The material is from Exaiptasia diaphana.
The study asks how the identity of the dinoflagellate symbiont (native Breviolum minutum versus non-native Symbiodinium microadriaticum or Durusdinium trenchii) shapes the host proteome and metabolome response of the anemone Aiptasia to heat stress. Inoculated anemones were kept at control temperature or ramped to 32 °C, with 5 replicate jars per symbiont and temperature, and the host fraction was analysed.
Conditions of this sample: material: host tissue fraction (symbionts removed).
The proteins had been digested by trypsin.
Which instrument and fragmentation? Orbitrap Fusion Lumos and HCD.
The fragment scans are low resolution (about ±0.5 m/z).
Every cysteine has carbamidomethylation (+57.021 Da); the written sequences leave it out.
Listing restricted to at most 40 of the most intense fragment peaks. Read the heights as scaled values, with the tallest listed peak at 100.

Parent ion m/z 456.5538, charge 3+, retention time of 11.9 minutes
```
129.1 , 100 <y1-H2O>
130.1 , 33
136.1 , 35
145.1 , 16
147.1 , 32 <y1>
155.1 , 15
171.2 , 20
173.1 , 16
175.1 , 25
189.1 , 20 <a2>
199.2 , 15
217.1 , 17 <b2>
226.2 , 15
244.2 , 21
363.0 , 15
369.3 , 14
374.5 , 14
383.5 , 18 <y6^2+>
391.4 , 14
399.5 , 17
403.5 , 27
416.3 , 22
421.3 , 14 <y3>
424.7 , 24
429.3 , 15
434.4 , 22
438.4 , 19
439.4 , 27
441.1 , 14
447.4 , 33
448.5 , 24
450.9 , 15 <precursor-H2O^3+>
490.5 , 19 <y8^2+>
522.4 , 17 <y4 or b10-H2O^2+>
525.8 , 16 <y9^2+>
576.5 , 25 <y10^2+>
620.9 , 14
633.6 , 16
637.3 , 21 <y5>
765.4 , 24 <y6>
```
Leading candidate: TDTATLKDTNCK
Confidence: 99%
Chemical formula: C54H94N16O23S | Theoretical neutral mass: 1366.6398 Da | Intensity explained: 38% | Bonds covered: 7 of 11 | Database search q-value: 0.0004 | Neutral mass: 1366.640 Da | Stretches of unproven order: T1-D2, T5-L6, D8-T9, N10-C11